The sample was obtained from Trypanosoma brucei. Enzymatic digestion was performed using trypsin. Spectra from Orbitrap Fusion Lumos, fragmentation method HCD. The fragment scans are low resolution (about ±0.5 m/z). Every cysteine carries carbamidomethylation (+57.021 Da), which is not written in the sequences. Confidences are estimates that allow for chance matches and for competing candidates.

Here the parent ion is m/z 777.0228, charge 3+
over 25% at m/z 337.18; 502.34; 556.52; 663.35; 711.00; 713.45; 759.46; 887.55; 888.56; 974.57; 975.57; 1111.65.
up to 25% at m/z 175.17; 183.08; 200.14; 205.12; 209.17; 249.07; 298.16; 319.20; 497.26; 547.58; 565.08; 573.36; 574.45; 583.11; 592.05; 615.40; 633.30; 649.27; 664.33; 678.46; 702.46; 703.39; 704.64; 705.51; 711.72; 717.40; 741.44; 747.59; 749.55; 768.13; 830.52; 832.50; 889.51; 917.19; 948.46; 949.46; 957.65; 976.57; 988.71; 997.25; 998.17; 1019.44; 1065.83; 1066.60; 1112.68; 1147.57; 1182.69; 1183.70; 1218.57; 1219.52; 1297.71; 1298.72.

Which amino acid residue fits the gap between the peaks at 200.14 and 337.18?
The two peaks differ by 137.04; this matches histidine (H), residue mass 137.06.

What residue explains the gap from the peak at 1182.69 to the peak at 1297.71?
The residue matching the gap of 115.02 is aspartate (D), residue mass 115.03.

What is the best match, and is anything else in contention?
1. AQHCGYDTVDAHSGQSIAQQR	99%

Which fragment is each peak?
175.17: y1+
200.14: b2+
249.07: b4++
319.20: b3-H2O+
337.18: b3+
497.26: b4+
502.34: y4+
556.52: y10++
574.45: b10++
592.05: y11++
615.40: y5+
649.27: y12++
678.46: b12++
702.46: y6+
703.39: y6+ iso1
711.00: y19+++
717.40: b6+
749.55: y14++
830.52: y7+
832.50: b7+
887.55: y8+
917.19: y17++
974.57: y9+
975.57: y9+ iso1
997.25: y18++
1065.83: y19++
1111.65: y10+
1112.68: y10+ iso1
1147.57: b10+
1182.69: y11+
1183.70: y11+ iso1
1218.57: b11+
1219.52: b11+ iso1
1297.71: y12+
1298.72: y12+ iso1

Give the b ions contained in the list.
b2, b3, b4, b6, b7, b10, b11 and b12.

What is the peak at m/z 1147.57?
The peak at m/z 1147.57 belongs to b10+, i.e. the first 10 residues (AQHCGYDTVD), charge 1+.

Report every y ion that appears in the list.
y1, y4, y5, y6, y7, y8, y9, y10, y11, y12, y14, y17, y18 and y19.

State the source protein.
Uncharacterized protein (Tb03.27C5.230, Q57ZM6), residues 114 to 134.